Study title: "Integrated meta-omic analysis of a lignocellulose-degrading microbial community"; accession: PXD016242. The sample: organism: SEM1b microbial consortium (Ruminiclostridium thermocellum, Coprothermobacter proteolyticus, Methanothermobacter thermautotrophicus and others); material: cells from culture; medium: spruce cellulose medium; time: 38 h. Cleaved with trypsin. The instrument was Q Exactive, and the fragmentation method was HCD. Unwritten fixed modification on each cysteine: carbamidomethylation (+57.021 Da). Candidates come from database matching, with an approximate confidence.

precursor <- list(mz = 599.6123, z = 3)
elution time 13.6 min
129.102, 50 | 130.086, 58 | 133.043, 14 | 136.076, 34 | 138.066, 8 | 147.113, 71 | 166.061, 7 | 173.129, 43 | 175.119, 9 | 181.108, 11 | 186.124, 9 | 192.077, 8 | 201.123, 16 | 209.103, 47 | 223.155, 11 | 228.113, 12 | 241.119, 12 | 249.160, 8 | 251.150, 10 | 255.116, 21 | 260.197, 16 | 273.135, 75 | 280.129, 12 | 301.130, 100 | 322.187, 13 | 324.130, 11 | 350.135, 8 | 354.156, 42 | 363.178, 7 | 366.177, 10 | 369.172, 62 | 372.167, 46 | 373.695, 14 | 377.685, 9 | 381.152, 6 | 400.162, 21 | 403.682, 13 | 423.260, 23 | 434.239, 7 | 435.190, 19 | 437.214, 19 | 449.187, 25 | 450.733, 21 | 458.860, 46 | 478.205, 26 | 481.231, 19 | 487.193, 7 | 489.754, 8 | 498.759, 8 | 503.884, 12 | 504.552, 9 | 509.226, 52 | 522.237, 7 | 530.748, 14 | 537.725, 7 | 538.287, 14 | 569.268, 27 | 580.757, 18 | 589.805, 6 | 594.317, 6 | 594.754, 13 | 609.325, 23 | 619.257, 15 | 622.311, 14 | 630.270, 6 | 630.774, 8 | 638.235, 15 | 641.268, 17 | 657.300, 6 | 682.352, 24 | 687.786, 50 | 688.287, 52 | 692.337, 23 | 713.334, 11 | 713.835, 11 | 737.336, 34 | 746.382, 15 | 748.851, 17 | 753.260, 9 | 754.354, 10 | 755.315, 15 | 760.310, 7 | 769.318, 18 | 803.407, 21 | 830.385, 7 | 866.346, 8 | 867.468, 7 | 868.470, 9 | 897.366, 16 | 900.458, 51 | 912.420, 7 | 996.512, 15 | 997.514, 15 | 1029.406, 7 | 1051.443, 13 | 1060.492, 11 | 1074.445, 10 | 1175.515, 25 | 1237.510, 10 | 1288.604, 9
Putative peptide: HYAHIDCPGHADYIK, probability 0.99
Theoretical neutral mass: 1795.8100 Da | Error: +2.8 ppm | Bond coverage: 14 of 14 | Measured neutral mass: 1795.815 Da
Fragment assignments: b2+ (301.130), a2+ (273.135), y1+ (147.113), b6++ (369.172), y1-NH3+ (130.086), b4+ (509.226), b12++ iso1 (688.287), y8+ (900.458), b12++ (687.786), y1-H2O+ (129.102), internal-AH (209.103), b3+ (372.167), b3-H2O+ (354.156), b6+ (737.336), Y immonium (136.076), internal-PGHAD (478.205), b7++ (449.187), y10+ (1175.515), y3+ (423.260), y5+ (609.325), b4++ (255.116), y8++ (450.733), y7+ (803.407), internal-AHID (437.214), a4+ (481.231), b13++ (769.318), y13++ (748.851), internal-PGHADY (641.268), b7+ (897.366), y2+ (260.197), y6+ (746.382), y9++ (530.748), y6++ (373.695), C(cam) immonium (133.043), y4+ (538.287), b5+ (622.311), b9+ (1051.443), b10++ (594.754), internal-AHI (322.187), y12++ iso1 (713.835), y12++ (713.334), y9+ (1060.492), internal-AH-CO (181.108), internal-HI-CO (223.155), internal-HAD (324.130), internal-HID (366.177), internal-HI (251.150), y11+ (1288.604), internal-ADY (350.135), b11++ iso1 (630.774), internal-PGHA (363.178), b13-H2O++ (760.310), internal-HADY (487.193), y14++ (830.385), y9-NH3++ (522.237), internal-GHAD (381.152), a5+ (594.317), b11++ (630.270)